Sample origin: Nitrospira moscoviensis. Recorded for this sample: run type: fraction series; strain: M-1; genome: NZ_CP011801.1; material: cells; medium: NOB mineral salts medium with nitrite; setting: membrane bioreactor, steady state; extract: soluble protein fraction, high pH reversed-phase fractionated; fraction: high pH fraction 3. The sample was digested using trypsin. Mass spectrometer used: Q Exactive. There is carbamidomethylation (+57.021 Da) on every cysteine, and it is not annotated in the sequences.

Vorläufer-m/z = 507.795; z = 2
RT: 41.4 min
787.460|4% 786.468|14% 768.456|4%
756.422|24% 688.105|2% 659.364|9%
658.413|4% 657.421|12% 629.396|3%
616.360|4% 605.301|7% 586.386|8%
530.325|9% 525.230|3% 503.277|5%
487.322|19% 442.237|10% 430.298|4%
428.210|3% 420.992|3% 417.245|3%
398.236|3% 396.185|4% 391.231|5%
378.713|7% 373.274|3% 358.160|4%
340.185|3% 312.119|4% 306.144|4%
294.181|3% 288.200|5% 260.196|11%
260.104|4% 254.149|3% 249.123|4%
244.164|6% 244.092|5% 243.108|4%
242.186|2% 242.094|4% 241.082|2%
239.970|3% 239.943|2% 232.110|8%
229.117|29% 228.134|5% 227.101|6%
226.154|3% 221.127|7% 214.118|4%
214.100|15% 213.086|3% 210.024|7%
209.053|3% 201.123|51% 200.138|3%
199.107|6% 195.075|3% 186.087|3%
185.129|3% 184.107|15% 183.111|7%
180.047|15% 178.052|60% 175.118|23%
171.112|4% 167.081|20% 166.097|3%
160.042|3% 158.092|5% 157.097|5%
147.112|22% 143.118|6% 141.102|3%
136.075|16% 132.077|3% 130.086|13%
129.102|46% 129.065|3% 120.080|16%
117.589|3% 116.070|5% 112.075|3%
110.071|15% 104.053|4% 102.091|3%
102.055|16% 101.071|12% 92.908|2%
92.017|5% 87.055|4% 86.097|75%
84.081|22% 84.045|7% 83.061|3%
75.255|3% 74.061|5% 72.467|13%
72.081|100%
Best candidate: VEEAVGGLLK
Certainty: 99%
Modified residues: none
Molecular formula: C45H79N11O15
Cleavages seen: 8 of 9
From protein: AsmA domain-containing protein (NITMOv2_0201, A0A0K2G6P0)
Taxon: Nitrospira moscoviensis
Neutral mass: 1013.575 Da
Peak identities: y1 147.112, y2 260.196, y3 373.274, y4 430.298, y5 487.322, y5 2+ 244.164, y6 586.386, y7 657.421, y8 786.468, b2 229.117, b3 358.160, y1-H2O 129.102, y1-NH3 130.086, y2-H2O 242.186, y8-H2O 768.456, a2 201.123, internal VGG 214.118, internal AVG 228.134, immonium V 72.081, immonium E-H2O 84.045, immonium K-NH3 84.081, immonium L/I 86.097, immonium E 102.055
Probable second peptide in the scan: QMPELIER (2+, m/z 508.26): y1 175.118, b2 260.104, y3 417.245, y4 530.325, y5 659.364, y6 756.422